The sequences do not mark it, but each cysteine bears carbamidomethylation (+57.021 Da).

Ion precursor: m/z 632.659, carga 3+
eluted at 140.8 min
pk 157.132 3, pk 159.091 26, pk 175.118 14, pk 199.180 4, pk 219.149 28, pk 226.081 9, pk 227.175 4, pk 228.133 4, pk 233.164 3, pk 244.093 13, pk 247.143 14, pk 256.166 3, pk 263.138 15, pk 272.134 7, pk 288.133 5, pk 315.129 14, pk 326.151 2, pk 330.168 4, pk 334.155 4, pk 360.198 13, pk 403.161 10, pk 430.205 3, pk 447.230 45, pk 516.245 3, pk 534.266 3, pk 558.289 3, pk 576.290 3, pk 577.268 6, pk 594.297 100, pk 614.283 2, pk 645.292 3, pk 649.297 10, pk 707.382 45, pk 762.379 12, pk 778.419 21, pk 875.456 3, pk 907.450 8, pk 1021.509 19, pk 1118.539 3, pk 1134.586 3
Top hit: VFWTDIINEAIFSANR, firm
Modified residues: none | Elemental formula: C88H130N22O25 | Calculated monoisotopic mass: 1894.9577 Da | Explained intensity: 91% | Backbone bonds with an ion: 11 of 15 | Observed mass: 1894.955 Da | Order not shown by the fragments: V1-F2, W3-T4, N8-E9, A14-N15
Ions assigned:
- 159.091: W immonium
- 175.118: y1
- 199.180: internal II-CO
- 219.149: a2
- 226.081: internal NE-H2O
- 227.175: internal II
- 228.133: internal IN
- 244.093: internal NE
- 247.143: b2
- 272.134: y2-NH3
- 288.133: internal WT
- 315.129: internal NEA
- 330.168: internal TDI
- 334.155: internal FW
- 360.198: y3
- 403.161: internal WTD
- 430.205: y4-NH3
- 447.230: y4
- 516.245: internal WTDI
- 534.266: b4
- 576.290: y5-H2O
- 577.268: y5-NH3
- 594.297: y5
- 649.297: b5
- 707.382: y6
- 762.379: b6
- 778.419: y7
- 875.456: b7
- 1021.509: y9
- 1118.539: b9
- 1134.586: y10

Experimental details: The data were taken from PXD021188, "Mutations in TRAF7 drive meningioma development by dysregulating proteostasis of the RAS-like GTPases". Organism: Homo sapiens. The sample: material: primary meningeal cells; extract: tryptic digest, total proteome. Digestion enzyme: trypsin. Spectrometer: Q Exactive HF.